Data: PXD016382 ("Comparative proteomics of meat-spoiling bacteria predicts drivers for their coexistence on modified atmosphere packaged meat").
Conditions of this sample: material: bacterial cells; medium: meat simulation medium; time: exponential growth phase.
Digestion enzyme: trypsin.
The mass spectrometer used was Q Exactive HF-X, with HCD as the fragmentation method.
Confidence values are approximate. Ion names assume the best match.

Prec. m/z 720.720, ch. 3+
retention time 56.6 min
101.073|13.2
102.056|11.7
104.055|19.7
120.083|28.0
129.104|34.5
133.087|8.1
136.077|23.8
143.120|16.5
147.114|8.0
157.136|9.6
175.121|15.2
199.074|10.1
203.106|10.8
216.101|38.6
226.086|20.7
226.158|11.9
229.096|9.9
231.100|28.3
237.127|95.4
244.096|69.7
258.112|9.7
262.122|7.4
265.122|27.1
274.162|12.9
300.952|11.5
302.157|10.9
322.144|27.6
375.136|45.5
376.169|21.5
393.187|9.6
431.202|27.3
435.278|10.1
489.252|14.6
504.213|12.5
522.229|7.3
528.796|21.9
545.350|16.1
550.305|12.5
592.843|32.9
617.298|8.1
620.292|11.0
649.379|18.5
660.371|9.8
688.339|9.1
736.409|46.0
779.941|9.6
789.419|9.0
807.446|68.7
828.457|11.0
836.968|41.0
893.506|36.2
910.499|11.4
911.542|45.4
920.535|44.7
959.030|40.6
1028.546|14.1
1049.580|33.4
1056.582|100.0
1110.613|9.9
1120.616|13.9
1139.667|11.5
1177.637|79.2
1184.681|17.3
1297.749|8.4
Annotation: 1056.582 [y10], 244.096 [b2], 375.136 [b3], 836.968 [y15^2+], 959.030 [y17^2+], 216.101 [a2], 893.506 [y16^2+], 592.843 [y11^2+], 120.083 [immonium F], 528.796 [y10^2+], 376.169 [int(NNF)], 226.086 [b2-18], 104.055 [immonium M], 649.379 [y12^2+], 1184.681 [y11], 545.350 [y5], 175.121 [y1], 489.252 [int(INNF)], 102.056 [immonium E], 828.457 [y15-17^2+], 660.371 [y6], 779.941 [y14^2+], 789.419 [y7], 1297.749 [y12]
Shortlist: {"NEMINNFIKPGLEDLAVSR": "99%"}
Cleavages seen: 11 of 18
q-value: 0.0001
Observed mass: 2159.138 Da
Residues the ladder does not order: N1-E2, N6-F7, P10-L12, L15-S18